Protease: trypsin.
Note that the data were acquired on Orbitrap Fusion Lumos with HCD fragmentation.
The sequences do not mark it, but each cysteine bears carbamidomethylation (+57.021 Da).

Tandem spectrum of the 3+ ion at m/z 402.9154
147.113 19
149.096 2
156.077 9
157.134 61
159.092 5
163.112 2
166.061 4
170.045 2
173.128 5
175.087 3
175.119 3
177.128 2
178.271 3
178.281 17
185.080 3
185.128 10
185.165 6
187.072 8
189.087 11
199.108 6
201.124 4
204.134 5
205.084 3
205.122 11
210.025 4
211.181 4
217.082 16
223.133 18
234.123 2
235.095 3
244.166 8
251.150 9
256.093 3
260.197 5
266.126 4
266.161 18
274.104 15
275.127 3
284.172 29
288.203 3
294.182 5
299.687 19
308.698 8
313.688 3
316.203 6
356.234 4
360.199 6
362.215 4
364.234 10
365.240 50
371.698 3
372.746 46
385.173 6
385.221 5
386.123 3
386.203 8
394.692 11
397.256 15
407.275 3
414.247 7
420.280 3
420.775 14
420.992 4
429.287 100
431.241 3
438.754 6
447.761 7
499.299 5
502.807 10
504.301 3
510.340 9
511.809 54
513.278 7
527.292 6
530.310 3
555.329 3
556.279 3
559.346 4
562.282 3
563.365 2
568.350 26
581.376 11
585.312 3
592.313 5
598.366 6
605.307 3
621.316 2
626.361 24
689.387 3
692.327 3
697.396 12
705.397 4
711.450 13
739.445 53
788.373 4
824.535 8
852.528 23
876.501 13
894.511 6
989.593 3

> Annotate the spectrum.
y(1) (147.113); y(2) (284.172); y(3) (397.256); y(4) (510.340); y(5) (581.376); y(9)²⁺ (511.809); y(10)²⁺ (568.350); b(2) (185.128); b(5) (527.292); b(6) (626.361); b(6)²⁺ (313.688); b(7) (697.396); y(2)-H2O (266.161); y(9)-H2O²⁺ (502.807); y(10)-H2O²⁺ (559.346); a(2) (157.134); a(5) (499.299); a(6) (598.366); internal LLH (364.234); internal REV (385.221)

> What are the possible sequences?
{"ALGREVALLHK": "99%"}